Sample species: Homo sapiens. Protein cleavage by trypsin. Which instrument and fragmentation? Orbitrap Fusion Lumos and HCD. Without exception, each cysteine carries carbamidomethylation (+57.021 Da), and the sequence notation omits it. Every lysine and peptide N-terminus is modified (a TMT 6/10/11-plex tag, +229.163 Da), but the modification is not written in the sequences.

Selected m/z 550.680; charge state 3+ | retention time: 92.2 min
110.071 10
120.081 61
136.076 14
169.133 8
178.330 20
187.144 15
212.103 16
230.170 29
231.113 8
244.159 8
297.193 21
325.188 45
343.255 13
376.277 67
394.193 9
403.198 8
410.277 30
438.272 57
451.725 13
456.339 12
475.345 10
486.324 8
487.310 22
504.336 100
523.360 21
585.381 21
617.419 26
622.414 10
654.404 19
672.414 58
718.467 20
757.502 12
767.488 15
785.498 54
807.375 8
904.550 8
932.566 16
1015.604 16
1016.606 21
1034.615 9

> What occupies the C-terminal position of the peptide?
Lysine, K.

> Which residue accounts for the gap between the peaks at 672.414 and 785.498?
That is a gap of 113.084, so it matches leucine or isoleucine (L/I) (residue mass 113.084).

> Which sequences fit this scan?
LIESLFTIQK (confidence 99%)

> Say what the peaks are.
  120.081 immonium F
  230.170 intact tag
  244.159 y2-NH3^2+
  343.255 b1
  376.277 y1
  456.339 b2
  486.324 y2-H2O
  487.310 y2-NH3
  504.336 y2
  585.381 b3
  617.419 y3
  672.414 b4
  718.467 y4
  757.502 a5
  767.488 b5-H2O
  785.498 b5
  932.566 b6
  1015.604 b7-H2O